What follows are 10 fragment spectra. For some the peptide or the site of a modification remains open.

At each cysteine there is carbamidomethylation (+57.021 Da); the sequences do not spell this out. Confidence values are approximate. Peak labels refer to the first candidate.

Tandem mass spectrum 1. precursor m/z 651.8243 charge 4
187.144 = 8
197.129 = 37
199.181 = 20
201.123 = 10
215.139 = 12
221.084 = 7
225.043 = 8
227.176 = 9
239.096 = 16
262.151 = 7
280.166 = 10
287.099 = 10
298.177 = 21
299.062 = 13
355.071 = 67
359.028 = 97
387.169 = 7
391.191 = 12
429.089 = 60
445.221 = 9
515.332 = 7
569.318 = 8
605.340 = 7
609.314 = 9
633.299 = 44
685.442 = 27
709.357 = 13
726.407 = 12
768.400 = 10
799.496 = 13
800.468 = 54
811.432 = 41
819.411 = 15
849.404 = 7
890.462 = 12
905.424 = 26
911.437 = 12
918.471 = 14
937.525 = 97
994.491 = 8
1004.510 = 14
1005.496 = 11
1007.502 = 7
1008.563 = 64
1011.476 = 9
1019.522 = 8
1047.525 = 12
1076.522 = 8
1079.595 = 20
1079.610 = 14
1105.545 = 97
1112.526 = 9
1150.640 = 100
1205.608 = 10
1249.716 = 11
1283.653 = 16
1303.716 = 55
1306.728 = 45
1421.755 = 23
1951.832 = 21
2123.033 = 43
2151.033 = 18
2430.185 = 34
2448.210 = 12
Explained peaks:
515.332  y4
685.442  y6 +AV
800.468  y7 +D
937.525  y8 +H
1008.563  y9 +A
1079.595  y10 +A
1150.640  y11 +A
1249.716  y12 +V
1306.728  y13 +G
1421.755  y14 +D
768.400  y15++ +N
2151.033  y20
2448.210  y23 +TPV
2430.185  b24
280.166  int VTP-H2O
287.099  int NDG
298.177  int VTP
Best hit: GVTPVHFDS[+27.9949]TNDGVAAAHDAVNLLR
Est. probability: 30%
Other candidates: GVTPVHFDST[+27.9949]NDGVAAAHDAVNLLR (prob. 30%); GVT[+27.9949]PVHFDSTNDGVAAAHDAVNLLR (prob. 15%); [+27.9949]-GVTPVHFDSTNDGVAAAHDAVNLLR (prob. 10%); none of these (prob. 15%)
Too few site-determining ions to place the modification firmly.

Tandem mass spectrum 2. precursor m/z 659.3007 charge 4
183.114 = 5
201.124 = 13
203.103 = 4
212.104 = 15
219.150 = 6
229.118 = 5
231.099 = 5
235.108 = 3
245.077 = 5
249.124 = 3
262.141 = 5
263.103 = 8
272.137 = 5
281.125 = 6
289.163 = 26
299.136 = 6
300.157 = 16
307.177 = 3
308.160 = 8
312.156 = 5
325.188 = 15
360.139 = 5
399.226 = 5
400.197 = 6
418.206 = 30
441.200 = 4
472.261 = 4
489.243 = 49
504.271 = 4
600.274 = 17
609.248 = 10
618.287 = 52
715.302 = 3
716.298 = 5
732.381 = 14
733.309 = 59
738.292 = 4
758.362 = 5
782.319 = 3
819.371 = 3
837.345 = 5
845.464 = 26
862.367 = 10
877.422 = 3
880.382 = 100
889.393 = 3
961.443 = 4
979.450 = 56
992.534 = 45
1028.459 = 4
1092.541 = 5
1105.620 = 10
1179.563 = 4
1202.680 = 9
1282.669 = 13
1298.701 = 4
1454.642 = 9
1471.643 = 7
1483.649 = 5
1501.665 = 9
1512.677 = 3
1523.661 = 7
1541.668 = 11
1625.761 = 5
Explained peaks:
289.163  y2 +NR
418.206  y3 +E
489.243  y4 +A
618.287  y5 +E
733.309  y6 +D
880.382  y7 +F
979.450  y8 +V
1092.541  y9 +I
1179.563  y10 +S
877.422  y15++
300.157  b3 +GLE
399.226  b4 +V
782.319  b7 +TEE[+23.9581]
1028.459  b9 +VF
272.137  y2-NH3
400.197  y3-H2O
600.274  y5-H2O
715.302  y6-H2O
716.298  y6-NH3
862.367  y7-H2O
961.443  y8-H2O
183.114  int VT-H2O
201.124  int VT
203.103  int TE-CO
212.104  int PN
229.118  int EV
231.099  int TE
235.108  int FD-CO
245.077  int DE
263.103  int FD
281.125  int SPN-H2O
299.136  int SPN
Best hit: GLEVTEEVFESPNSIVFDEAENR with an aluminium ion in place of three protons (+23.958 Da); the site is not settled
Est. probability: 90%

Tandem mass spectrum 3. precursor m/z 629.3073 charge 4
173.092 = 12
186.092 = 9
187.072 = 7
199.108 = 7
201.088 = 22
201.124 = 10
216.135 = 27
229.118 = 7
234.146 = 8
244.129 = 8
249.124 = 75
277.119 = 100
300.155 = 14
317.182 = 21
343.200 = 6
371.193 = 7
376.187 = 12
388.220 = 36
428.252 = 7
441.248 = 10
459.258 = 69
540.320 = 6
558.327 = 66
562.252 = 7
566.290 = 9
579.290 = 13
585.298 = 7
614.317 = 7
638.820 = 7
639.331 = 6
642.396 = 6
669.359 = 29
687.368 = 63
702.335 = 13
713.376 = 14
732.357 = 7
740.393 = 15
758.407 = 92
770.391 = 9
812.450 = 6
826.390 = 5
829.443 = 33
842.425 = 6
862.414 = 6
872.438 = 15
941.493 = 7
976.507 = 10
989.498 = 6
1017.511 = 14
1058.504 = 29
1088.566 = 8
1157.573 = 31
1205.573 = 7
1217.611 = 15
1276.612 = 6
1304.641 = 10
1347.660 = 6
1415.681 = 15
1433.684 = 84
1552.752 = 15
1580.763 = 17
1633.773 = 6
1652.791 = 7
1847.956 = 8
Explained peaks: nothing assigned
Best hit: unassigned

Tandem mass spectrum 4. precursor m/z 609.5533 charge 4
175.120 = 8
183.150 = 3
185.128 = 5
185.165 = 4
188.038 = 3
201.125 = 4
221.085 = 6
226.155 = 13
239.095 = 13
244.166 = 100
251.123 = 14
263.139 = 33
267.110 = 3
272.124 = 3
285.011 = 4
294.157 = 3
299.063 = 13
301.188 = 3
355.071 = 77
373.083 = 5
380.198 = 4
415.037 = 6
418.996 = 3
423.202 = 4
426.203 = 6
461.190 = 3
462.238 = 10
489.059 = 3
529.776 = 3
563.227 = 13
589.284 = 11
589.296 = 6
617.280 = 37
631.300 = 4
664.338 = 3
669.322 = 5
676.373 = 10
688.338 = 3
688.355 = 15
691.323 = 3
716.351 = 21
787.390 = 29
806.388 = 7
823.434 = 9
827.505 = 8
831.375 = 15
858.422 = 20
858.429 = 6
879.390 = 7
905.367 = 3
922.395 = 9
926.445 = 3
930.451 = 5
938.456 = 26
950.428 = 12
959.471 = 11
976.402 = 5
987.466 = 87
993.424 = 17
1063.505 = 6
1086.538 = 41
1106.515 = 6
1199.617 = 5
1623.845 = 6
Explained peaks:
244.166  y2 +PK
669.322  y5 +YFD
806.388  y6 +H
294.157  b3 +GVH
423.202  b4 +E
617.280  b6 +GH
716.351  b7 +V
787.390  b8 +A
858.422  b9 +A
987.466  b10 +E
1086.538  b11 +V
1199.617  b12 +I
664.338  b14++ +AG
226.155  y2-H2O
959.471  y7-H2O
589.284  a6
688.355  a7
185.128  int IA
267.110  int HE
272.124  int AAE
461.190  int HEGH
563.227  int HYFD
Best hit: GVHEGHVAAEVIAGMK[+43.0058]HYFDPK
Est. probability: 85%
Other candidates: none of these (prob. 15%)
Molecular formula: C109H163N31O31S | Mass error: -0.5 ppm | Order not fixed by the main ion series: G1-H3, G5-H6, A13-G14, M15-K16, Y18-D20, P21-K22

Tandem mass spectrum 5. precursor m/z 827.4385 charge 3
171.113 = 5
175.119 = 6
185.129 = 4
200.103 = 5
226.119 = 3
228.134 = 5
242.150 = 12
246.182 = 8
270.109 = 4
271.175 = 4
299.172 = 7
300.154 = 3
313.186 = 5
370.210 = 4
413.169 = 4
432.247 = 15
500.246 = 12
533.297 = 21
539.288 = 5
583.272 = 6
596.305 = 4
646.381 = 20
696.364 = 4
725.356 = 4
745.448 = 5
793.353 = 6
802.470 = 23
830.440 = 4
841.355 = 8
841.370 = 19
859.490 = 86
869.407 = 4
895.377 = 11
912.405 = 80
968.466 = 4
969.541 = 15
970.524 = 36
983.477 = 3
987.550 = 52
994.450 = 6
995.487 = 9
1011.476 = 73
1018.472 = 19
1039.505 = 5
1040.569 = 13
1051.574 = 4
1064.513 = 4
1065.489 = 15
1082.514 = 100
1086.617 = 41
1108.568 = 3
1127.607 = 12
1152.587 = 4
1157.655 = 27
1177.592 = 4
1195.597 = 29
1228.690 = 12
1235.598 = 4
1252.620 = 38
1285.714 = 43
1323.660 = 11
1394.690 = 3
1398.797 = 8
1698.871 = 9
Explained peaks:
246.182  y2 +VK
432.247  y4 +GE
533.297  y5 +T
646.381  y6 +L
745.448  y7 +V
802.470  y8 +G
859.490  y9 +G
987.550  y10 +Q
1086.617  y11 +V
1157.655  y12 +A
1228.690  y13 +A
1285.714  y14 +G
1398.797  y15 +I
500.246  b4
841.370  b7 +PDE
912.405  b8 +A
1011.476  b9 +V
1082.514  b10 +A
1195.597  b11 +I
1252.620  b12 +G
1323.660  b13 +A
1394.690  b14 +A
969.541  y10-H2O
970.524  y10-NH3
270.109  b2-NH3
895.377  b8-NH3
994.450  b9-NH3
1065.489  b10-NH3
1177.592  b11-H2O
1235.598  b12-NH3
983.477  a9
171.113  int AV
185.129  int AI
200.103  int GAA
228.134  int VQ
242.150  int AVA
299.172  int AVQ
300.154  int EAV
313.186  int AIGA
370.210  int AAVQ
413.169  int PDEA
583.272  int PDEAVA
Best hit: [+43.0058]-KDVNPDEAVAIGAAVQGGVLTGEVK
Est. probability: 80%
Other candidates: none of these (prob. 20%)

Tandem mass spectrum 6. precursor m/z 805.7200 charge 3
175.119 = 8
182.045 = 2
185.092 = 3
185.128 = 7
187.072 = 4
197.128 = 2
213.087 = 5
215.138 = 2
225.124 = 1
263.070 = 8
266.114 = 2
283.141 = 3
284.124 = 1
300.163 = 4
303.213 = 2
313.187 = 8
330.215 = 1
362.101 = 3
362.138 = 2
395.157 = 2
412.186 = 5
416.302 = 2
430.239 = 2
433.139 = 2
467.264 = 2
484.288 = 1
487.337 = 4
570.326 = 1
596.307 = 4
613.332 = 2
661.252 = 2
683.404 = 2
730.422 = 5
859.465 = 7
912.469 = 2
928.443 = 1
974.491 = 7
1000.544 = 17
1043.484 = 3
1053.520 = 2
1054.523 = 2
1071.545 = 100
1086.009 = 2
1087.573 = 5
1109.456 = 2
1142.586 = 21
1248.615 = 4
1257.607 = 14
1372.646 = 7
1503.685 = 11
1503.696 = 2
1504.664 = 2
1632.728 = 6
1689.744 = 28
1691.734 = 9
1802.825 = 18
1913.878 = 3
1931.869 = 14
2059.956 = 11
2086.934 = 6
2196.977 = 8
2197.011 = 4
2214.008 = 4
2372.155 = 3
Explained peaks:
175.119  y1 +R
303.213  y2 +K
416.302  y3 +L
487.337  y4 +A
730.422  y6 +NE
859.465  y7 +E
430.239  y7++
974.491  y8 +D
1071.545  y9 +P
1142.586  y10 +A
1257.607  y11 +D
1372.646  y12 +D
1503.685  y13 +M
1632.728  y14 +E
1689.744  y15 +G
1802.825  y16 +L
1931.869  y17 +E
185.128  b2 +AI
313.187  b3 +Q
484.288  b4 +K[+43.0058]
613.332  b5 +E
1054.523  y9-NH3
1913.878  y17-H2O
1043.484  y18-NH3++
2214.008  y19-NH3
467.264  b4-NH3
596.307  b5-NH3
185.092  int PD-CO
187.072  int GE
213.087  int PD
284.124  int DAP
362.101  int MDD
433.139  int GEMD
Best hit: AIQK[+43.0058]ELGEMDDAPDENEALKR
Est. probability: 90%
Molecular formula: C99H163N29O39S | Mass error: -0.1 ppm | Order not fixed by the main ion series: A1-I2, N16-E17

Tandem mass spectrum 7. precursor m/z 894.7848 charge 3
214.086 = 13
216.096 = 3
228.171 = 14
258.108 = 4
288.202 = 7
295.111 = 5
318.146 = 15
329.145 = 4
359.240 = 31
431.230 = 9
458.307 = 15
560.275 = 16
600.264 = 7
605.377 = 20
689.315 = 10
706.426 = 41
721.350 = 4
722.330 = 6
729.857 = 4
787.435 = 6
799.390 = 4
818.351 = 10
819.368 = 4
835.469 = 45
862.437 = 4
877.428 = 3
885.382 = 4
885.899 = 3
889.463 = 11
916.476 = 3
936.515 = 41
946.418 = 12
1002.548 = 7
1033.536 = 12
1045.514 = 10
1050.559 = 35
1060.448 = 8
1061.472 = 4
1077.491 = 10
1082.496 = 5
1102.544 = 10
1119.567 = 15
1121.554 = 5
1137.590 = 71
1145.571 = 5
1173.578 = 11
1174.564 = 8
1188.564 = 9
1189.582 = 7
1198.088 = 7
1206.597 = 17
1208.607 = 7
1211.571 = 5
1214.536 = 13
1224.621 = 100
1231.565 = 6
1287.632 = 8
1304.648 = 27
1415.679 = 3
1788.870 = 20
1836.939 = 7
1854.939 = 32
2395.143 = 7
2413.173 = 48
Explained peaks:
288.202  y2 +IR
359.240  y3 +A
458.307  y4 +V
605.377  y5 +F
706.426  y6 +T
835.469  y7 +E
936.515  y8 +T
1050.559  y9 +N
1137.590  y10 +S
1224.621  y11 +S
228.171  b2 +KV
787.435  b7
916.476  b8 +E
1045.514  b9 +E
1102.544  b10 +G
1173.578  b11 +A
1287.632  b12 +N
729.857  b13++ +K[+43.0058]
2395.143  b22
1033.536  y9-NH3
721.350  b13-NH3++
216.096  int NT
258.108  int EGA
318.146  int PGY
431.230  int PGYL
560.275  int PGYLE
689.315  int PGYLEE
Best hit: KVPGYLEEEGANK[+43.0058]SSNTETFVAIR
Est. probability: 90%
Molecular formula: C116H184N32O41 | Mass error: +1.1 ppm | Order not fixed by the main ion series: K1-V2, P3-E7, I23-R24

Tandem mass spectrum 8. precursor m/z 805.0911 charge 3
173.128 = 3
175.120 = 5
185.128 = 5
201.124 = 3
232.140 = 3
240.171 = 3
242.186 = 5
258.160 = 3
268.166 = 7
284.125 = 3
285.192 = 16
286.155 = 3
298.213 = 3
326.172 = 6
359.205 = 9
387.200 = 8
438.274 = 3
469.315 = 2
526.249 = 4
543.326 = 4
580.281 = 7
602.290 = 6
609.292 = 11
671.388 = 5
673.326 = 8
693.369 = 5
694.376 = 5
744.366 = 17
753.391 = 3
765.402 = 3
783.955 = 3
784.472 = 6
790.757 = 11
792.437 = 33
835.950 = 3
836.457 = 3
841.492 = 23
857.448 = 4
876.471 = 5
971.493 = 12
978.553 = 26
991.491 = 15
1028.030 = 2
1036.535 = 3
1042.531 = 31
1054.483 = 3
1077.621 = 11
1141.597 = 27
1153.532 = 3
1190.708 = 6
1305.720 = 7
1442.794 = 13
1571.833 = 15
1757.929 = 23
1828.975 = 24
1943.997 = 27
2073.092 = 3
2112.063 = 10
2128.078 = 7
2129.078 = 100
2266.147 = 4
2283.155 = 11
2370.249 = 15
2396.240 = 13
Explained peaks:
175.120  y1 +R
359.205  y3 +PS
543.326  y5 +AL
671.388  y6 +Q
784.472  y7 +L
841.492  y8 +G
978.553  y9 +H
1077.621  y10 +V
1190.708  y11 +I
1305.720  y12 +D
1442.794  y13 +H
1571.833  y14 +E
835.950  y15++ +V
1757.929  y16 +S
1828.975  y17 +A
1943.997  y18 +D
1036.535  y19++ +Q
2129.078  y20 +G
285.192  b2 +LK[+43.0058]
971.493  b9
1028.030  b19++
2112.063  y20-NH3
2283.155  y21-NH3
1141.597  y21-H2O++
268.166  b2-NH3
185.128  int AL
836.457  y15++ iso1
Best hit: LK[+43.0058]GQDASVEHDIVHGLQALPSR
Est. probability: 90%
Molecular formula: C103H169N33O34 | Mass error: +0.2 ppm | Species: Enterobacter cloacae | Order not fixed by the main ion series: L1-K2, A18-L19, P20-S21

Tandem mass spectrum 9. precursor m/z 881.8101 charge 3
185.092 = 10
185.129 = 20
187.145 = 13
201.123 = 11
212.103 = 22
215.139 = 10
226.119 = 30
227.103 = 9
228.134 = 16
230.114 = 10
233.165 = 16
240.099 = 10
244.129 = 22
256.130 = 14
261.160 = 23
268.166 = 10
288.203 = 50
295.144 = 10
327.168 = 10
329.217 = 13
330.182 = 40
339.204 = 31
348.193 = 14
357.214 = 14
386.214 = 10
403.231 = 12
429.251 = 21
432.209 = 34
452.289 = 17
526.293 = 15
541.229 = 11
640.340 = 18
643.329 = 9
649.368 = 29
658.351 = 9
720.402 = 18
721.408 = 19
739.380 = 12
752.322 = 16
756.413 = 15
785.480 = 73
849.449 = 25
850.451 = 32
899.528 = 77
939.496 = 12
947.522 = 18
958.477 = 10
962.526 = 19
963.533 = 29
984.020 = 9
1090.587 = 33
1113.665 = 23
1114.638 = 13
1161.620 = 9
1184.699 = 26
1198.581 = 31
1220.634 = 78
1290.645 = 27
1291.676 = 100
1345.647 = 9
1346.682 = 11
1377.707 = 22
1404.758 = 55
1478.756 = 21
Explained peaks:
785.480  y7
899.528  y8 +N
1113.665  y10 +TI
1184.699  y11 +A
261.160  b2 +LF
348.193  b3 +S
658.351  b6 +VPN
1198.581  b12
1345.647  b13 +F
984.020  y19-H2O++
330.182  b3-H2O
429.251  b4-H2O
640.340  b6-H2O
233.165  a2
226.119  int PGA
526.293  int PESLV
541.229  int PGAAED
Best hit: LFSVPNPGAAEDFLATINPESLVIK selected as M+1
Est. probability: 90%
Molecular formula: C122H192N28O37 | Order not fixed by the main ion series: L1-F2, V4-N6, P7-D12, T16-I17, P19-K25

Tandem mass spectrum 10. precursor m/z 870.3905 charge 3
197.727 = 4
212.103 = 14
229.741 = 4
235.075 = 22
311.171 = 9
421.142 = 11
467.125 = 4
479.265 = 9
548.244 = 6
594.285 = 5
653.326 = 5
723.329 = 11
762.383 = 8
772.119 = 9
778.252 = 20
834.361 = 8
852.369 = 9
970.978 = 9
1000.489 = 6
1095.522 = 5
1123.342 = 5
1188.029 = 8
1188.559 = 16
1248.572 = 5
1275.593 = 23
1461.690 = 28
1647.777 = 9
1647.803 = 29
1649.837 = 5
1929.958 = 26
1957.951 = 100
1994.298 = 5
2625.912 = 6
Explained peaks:
548.244  y6
762.383  y8 +TI
1000.489  y10 +HT
1188.559  y12 +TS
1275.593  y13 +S
1461.690  y15 +SV
1647.803  y17 +SV
1957.951  y20 +PNV
1188.029  y24++
235.075  b2 +M[+15.9949]S
421.142  b4 +GE
970.978  y20-NH3++
212.103  int PN
311.171  int PNV
Best hit: M[+15.9949]SGECAPNVSVSVSTSHTTIS[+27.9949]GGGSR
Est. probability: 20%
Other candidates: M[+15.9949]SGECAPNVSVSVSTSHTTISGGGS[+27.9949]R (prob. 20%); none of these (prob. 60%)
Too few site-determining ions to place the modification firmly.

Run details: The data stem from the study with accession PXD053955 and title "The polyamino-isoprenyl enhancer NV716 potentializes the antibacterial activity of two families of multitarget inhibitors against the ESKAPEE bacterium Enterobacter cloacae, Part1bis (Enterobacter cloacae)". Organism of origin: Enterobacter cloacae. Cleavage enzyme: trypsin. The instrument was Q Exactive Plus. Note that fragments of known charge are reported as if singly charged.